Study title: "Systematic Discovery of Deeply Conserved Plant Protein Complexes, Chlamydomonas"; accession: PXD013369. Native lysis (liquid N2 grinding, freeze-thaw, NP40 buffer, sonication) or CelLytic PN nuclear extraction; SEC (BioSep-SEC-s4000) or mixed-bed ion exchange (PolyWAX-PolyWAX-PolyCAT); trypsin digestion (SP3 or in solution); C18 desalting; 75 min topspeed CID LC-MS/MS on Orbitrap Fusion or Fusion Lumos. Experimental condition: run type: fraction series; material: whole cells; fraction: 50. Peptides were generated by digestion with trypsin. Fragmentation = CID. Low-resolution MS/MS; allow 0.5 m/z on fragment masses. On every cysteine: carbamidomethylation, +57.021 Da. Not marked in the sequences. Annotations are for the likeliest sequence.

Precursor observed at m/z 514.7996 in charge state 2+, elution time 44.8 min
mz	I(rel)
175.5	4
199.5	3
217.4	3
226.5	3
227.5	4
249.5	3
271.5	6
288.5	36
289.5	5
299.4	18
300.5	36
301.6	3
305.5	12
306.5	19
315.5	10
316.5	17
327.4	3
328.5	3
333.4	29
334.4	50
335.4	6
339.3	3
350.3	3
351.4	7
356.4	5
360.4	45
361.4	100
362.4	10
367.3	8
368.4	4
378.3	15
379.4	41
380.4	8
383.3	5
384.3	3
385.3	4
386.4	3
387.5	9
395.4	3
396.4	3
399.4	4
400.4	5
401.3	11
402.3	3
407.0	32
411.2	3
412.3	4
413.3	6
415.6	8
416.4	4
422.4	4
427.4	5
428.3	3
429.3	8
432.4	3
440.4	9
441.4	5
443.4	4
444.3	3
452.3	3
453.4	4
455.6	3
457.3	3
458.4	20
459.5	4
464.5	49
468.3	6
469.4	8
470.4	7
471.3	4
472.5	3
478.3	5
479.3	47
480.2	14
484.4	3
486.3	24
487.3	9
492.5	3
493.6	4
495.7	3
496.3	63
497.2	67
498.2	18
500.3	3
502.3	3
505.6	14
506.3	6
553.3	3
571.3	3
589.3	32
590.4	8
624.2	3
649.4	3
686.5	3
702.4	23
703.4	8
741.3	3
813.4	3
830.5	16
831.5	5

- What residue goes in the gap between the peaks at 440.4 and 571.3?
  Taking the difference yields 130.9, in agreement with methionine (M), residue mass 131.0.

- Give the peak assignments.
  387.5 [y3] | 458.4 [y4] | 589.3 [y5] | 702.4 [y6] | 830.5 [y7] | 464.5 [y8^2] | 440.4 [b4] | 571.3 [b5] | 741.3 [b7] | 813.4 [y7-NH3] | 553.3 [b5-H2O] | 505.6 [prec-H2O^2] | 459.5 [y4 isotope] | 590.4 [y5 isotope] | 703.4 [y6 isotope] | 831.5 [y7 isotope]

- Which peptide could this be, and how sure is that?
  TPQLMAVLR
Probability correct: 99%

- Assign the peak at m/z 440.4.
  m/z 440.4 is labelled b4, which refers to the first 4 residues (TPQL), charge 1+.

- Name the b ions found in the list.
  b4, b5 and b7.

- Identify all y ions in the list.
  y3, y4, y5, y6, y7 and y8.